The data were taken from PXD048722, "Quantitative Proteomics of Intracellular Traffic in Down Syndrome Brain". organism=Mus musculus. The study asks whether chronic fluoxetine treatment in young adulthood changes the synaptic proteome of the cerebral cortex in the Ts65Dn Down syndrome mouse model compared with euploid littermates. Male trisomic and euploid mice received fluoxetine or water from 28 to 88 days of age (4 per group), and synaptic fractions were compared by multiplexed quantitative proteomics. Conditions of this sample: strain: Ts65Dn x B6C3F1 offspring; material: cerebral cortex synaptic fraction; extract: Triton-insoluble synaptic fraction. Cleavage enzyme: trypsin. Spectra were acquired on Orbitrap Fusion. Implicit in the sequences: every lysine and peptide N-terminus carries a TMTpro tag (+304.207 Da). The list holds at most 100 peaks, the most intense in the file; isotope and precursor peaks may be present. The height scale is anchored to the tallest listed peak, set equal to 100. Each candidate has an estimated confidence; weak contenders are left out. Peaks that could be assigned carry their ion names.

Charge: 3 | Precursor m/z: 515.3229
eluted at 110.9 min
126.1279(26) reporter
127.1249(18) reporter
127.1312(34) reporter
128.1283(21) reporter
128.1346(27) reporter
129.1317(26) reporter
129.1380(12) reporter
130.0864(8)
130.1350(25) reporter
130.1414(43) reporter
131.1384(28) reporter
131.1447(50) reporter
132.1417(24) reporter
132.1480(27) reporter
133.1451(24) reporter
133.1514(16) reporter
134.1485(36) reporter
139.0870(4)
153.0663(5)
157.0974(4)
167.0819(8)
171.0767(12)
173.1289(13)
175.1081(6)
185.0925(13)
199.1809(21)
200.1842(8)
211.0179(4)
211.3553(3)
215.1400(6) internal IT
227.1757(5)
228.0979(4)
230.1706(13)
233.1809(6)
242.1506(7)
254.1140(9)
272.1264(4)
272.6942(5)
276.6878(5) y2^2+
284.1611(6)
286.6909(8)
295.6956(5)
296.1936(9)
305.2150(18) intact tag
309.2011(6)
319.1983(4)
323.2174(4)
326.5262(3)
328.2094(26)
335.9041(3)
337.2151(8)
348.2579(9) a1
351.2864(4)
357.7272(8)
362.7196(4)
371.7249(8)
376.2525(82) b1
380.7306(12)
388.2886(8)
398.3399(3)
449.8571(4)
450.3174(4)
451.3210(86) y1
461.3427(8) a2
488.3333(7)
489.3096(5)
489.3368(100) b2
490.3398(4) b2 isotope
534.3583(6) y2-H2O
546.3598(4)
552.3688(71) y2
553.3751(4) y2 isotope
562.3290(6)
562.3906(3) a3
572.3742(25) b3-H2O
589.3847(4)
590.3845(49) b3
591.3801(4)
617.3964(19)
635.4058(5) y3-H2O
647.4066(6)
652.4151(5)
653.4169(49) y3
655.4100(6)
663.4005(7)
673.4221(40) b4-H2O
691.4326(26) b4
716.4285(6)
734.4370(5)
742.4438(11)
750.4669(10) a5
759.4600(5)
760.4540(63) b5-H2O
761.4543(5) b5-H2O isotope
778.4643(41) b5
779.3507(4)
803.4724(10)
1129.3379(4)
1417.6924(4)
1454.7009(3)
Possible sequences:
1) AITTSLTTK (0.99)
Monoisotopic mass: 1542.9478 Da
Precursor mass error: -0.6 ppm
Source protein: UDP-glucose:glycoprotein glucosyltransferase 1 (Uggt1, Q6P5E4)
Organism: Mus musculus
Residues the ladder does not order: none